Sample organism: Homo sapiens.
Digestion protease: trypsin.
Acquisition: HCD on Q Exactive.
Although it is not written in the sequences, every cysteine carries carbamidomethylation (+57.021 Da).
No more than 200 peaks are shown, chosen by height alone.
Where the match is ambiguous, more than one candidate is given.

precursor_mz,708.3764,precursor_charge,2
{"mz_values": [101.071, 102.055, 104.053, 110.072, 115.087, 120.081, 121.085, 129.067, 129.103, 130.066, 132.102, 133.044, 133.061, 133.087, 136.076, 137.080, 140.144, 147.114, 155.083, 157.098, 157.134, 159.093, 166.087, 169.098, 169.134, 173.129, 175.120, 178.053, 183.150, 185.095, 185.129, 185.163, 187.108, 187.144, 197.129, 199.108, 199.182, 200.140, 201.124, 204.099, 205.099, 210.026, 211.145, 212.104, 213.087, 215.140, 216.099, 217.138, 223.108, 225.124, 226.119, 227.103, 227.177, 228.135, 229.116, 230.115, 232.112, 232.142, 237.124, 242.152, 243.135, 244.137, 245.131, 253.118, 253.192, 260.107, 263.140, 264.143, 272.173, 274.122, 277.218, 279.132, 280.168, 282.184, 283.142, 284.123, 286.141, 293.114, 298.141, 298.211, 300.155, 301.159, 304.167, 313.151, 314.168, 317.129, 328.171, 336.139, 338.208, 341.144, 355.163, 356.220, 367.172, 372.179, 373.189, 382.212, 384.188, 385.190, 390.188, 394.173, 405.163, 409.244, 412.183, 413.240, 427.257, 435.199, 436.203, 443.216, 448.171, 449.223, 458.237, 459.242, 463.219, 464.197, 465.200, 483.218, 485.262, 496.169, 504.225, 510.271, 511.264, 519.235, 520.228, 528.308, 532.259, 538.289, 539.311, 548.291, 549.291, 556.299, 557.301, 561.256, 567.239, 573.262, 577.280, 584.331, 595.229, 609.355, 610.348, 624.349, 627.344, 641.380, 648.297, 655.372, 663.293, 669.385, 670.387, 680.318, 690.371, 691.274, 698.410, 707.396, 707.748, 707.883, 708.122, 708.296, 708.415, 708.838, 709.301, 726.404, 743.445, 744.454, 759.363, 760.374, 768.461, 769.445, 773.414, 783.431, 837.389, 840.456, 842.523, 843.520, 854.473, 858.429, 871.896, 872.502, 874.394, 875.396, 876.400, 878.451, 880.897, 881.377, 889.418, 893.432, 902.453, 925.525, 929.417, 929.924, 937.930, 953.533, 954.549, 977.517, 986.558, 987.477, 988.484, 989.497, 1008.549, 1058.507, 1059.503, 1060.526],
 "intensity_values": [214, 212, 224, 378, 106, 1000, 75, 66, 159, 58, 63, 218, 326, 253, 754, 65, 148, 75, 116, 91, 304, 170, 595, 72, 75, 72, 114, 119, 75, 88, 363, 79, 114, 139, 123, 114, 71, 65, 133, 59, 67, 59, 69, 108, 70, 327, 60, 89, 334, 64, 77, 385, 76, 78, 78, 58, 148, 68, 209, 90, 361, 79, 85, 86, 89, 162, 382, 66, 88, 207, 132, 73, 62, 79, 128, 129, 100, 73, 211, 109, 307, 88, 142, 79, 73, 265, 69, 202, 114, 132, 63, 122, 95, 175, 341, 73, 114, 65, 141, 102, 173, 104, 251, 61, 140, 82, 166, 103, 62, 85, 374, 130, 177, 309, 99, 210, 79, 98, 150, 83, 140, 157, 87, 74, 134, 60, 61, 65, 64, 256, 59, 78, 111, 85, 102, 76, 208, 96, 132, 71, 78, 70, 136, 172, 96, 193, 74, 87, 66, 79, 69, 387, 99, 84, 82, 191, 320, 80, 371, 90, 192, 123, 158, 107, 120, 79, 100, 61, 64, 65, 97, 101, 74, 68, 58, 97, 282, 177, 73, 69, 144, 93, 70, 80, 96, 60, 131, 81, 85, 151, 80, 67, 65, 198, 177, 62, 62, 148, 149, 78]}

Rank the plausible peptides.
#1 LALEELVAGGPEAF (99%)

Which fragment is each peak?
102.055 Imm-E
120.081 Imm-F
121.085 Imm-F M+1
157.134 a_2
166.087 y_1
185.129 b_2
212.104 internal GGP
228.135 internal VAG
237.124 y_2
283.142 internal AGGP
284.123 internal GPE
298.141 internal PEA
298.211 b_3
341.144 internal GGPE
355.163 internal GPEA
372.179 internal LEE
409.244 b_4-H2O
413.240 internal ELVA
427.257 b_4
443.216 internal ALEE
463.219 y_4
485.262 internal LEEL
528.308 a_5
538.289 b_5-H2O
556.299 b_5
557.301 b_5 M+1
648.297 y_7
669.385 b_6
670.387 b_6 M+1
953.533 b_10

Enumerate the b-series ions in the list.
b2, b3, b4, b5, b6 and b10.